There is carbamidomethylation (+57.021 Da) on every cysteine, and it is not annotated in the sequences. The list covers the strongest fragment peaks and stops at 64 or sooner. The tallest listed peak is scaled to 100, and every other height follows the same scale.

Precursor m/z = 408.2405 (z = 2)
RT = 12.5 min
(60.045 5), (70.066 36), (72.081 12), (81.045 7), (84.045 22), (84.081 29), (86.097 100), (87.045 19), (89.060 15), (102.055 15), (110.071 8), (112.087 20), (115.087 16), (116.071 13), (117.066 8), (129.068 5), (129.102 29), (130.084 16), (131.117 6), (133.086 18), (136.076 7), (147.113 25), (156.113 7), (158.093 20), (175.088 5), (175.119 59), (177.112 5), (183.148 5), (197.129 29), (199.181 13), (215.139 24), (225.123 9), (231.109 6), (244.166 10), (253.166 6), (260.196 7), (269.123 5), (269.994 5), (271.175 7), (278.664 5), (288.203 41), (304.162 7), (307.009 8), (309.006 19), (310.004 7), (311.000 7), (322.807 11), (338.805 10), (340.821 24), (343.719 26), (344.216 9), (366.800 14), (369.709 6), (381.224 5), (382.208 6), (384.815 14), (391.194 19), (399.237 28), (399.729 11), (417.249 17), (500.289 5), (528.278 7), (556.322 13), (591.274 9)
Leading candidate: AAQKEIR (prob. 60%); alternatively other (prob. 40%)
Measured neutral mass: 814.466 Da
Assigned peaks:
(60.045 5) [?], (70.066 36) [?], (72.081 12) [?], (81.045 7) [?], (84.045 22) [Imm-E-H2O], (84.081 29) [Imm-K-NH3], (86.097 100) [Imm-L/I], (87.045 19) [?], (89.060 15) [?], (102.055 15) [Imm-E], (110.071 8) [?], (112.087 20) [Imm-R-NH3], (115.087 16) [a(2)+], (116.071 13) [?], (117.066 8) [?], (129.068 5) [?], (129.102 29) [?], (130.084 16) [?], (131.117 6) [?], (133.086 18) [?], (136.076 7) [?], (147.113 25) [?], (156.113 7) [?], (158.093 20) [y(1)-NH3+], (175.088 5) [?], (175.119 59) [y(1)+], (177.112 5) [?], (183.148 5) [?], (197.129 29) [?], (199.181 13) [?], (215.139 24) [?], (225.123 9) [?], (231.109 6) [?], (244.166 10) [?], (253.166 6) [?], (260.196 7) [?], (269.123 5) [?], (269.994 5) [?], (271.175 7) [y(2)-NH3+], (278.664 5) [?], (288.203 41) [y(2)+], (304.162 7) [?], (307.009 8) [?], (309.006 19) [?], (310.004 7) [?], (311.000 7) [?], (322.807 11) [?], (338.805 10) [?], (340.821 24) [?], (343.719 26) [?], (344.216 9) [?], (366.800 14) [?], (369.709 6) [?], (381.224 5) [b(4)-H2O+], (382.208 6) [b(4)-NH3+], (384.815 14) [?], (391.194 19) [?], (399.237 28) [b(4)+], (399.729 11) [precursor-NH3++], (417.249 17) [y(3)+], (500.289 5) [?], (528.278 7) [b(5)+], (556.322 13) [?], (591.274 9) [?]

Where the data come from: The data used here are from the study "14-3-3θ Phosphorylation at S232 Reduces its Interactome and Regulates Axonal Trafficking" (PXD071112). The sample was obtained from Mus musculus. Recorded for this sample: material: cerebral cortex; genotype: 14-3-3θ S232D knock-in; sex: female; time: 3 months of age; extract: anti-14-3-3θ immunoprecipitation. Proteins were proteolysed with trypsin. Instrument = LTQ Orbitrap Velos; fragmentation = HCD.